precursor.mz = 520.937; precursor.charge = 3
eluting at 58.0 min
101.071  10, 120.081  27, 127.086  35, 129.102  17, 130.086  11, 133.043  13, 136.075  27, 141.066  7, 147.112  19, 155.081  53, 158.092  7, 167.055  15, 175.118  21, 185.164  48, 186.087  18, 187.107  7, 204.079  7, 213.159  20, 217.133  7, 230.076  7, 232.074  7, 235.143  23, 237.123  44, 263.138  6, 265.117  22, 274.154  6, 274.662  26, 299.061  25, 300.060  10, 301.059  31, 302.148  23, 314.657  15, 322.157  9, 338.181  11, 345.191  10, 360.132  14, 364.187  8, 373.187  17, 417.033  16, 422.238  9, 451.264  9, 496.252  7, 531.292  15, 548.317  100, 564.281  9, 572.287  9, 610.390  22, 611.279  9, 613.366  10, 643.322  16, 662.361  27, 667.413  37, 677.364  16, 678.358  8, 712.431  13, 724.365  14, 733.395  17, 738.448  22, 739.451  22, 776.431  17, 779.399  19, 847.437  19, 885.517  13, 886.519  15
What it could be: {"LVC(+57.02)AQAANANPLYR": "almost certain, 99%"}
Elemental formula: C67H109N21O20S
Share of listed intensity explained: 38%
Bonds covered: 12 of 13
Measured neutral mass: 1559.789 Da
What each peak is:
* 101.071 = Q immonium
* 133.043 = C(cam) immonium
* 136.075 = Y immonium
* 158.092 = y1-NH3
* 175.118 = y1
* 185.164 = a2
* 213.159 = b2
* 274.662 = y4++
* 338.181 = y2
* 345.191 = a3
* 360.132 = internal C(+57.02)AQ
* 373.187 = b3
* 451.264 = y3
* 531.292 = y4-NH3
* 548.317 = y4
* 572.287 = b5
* 643.322 = b6
* 662.361 = y5
* 724.365 = y13++
* 733.395 = y6
* 847.437 = y7

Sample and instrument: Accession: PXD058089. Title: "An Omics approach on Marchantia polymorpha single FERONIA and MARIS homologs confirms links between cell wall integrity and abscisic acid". The material is from Marchantia polymorpha. Enzyme: trypsin. The spectra come from Q Exactive Plus, and fragmentation was by HCD.